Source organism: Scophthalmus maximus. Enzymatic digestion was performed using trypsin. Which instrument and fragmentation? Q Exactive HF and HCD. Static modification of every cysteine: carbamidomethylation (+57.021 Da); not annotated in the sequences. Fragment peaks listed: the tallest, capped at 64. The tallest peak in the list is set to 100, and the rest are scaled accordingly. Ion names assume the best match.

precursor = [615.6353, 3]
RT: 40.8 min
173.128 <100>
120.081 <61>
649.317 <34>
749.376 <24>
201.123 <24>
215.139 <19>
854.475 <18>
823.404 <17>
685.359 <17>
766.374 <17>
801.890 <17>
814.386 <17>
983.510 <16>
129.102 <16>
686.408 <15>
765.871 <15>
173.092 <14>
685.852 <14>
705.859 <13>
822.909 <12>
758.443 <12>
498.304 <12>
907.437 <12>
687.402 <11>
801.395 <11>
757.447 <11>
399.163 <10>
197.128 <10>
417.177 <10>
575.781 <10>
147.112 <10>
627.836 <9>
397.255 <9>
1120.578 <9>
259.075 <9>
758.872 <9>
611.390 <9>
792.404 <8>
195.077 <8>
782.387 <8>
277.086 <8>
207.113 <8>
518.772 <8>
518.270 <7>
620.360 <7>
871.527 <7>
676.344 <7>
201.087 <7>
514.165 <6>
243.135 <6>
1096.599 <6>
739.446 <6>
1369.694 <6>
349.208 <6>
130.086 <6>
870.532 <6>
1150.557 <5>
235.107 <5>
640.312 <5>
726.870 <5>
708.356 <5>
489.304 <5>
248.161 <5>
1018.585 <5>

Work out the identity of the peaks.
y1 = 147.112 | y3 = 397.255 | y4 = 498.304 | y5 = 611.390 | y6 = 739.446 | y7 = 854.475 | y8 = 983.510 | y9 = 1096.599 | y11 2+ = 627.836 | y14 2+ = 822.909 | b2 = 201.123 | y1-H2O = 129.102 | y1-NH3 = 130.086 | y12-NH3 2+ = 676.344 | y13-H2O 2+ = 749.376 | y14-NH3 2+ = 814.386 | a2 = 173.128 | y14 2+ isotope = 823.404

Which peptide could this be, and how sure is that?
- SIEM(ox)NGTLEDQLTHLK (0.90)
Probable co-eluting peptide: EAFSLFDKDGDGTITTK (3+, m/z 615.64): b2 = 201.087 | y2 = 248.161 | y3 = 349.208 | y6 = 620.360 | y8 = 792.404 | y9 = 907.437 | y11 = 1150.557